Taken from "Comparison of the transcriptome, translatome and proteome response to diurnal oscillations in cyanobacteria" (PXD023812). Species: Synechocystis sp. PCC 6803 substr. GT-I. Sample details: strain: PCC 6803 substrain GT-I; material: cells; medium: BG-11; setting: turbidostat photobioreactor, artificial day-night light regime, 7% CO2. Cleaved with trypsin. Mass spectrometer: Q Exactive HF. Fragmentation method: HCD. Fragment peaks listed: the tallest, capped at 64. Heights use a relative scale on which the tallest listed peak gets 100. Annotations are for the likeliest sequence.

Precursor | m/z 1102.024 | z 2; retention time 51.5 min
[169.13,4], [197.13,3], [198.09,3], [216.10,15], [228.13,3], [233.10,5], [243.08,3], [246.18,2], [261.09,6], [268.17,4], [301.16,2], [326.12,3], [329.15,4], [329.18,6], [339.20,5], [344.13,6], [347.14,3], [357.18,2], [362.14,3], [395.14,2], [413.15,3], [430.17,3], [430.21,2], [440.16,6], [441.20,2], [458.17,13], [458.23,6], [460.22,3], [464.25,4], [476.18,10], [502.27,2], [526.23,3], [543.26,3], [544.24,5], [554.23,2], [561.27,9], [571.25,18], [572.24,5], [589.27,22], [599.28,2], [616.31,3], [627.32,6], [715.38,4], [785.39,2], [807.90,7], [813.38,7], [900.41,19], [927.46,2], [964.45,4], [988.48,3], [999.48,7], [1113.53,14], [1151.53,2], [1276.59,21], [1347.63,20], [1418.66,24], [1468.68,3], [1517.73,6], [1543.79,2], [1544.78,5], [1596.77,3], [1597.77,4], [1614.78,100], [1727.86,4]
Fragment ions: 246.18 y2, 464.25 y4, 627.32 y5, 813.38 y7, 900.41 y8, 999.48 y9, 1113.53 y10, 1276.59 y11, 1347.63 y12, 1418.66 y13, 1517.73 y14, 1614.78 y15, 807.90 y15²⁺, 1727.86 y16, 261.09 b2, 362.14 b3, 476.18 b4, 589.27 b5, 785.39 b7, 927.46 b9, 1596.77 y15-H2O, 1597.77 y15-NH3, 243.08 b2-H2O, 344.13 b3-H2O, 458.17 b4-H2O, 571.25 b5-H2O, 572.24 b5-NH3, 233.10 a2, 561.27 a5, 169.13 int(PV-CO), 197.13 int(PV), 198.09 int(TN-H2O), 216.10 int(TN), 228.13 int(NL), 268.17 int(PVA), 329.18 int(TNL), 339.20 int(PVAA), 347.14 int(MTN), 460.22 int(MTNL), 502.27 int(PVAAY), 616.31 int(PVAAYN)
Best candidate: EMTNLPVAAYNVSGEYSMVK
Confidence: confident
Also possible: none close
Mods: none
Chemical formula: C96H151N23O32S2
Source protein: Delta-aminolevulinic acid dehydratase (hemB, P77969)
Measured neutral mass: 2202.033 Da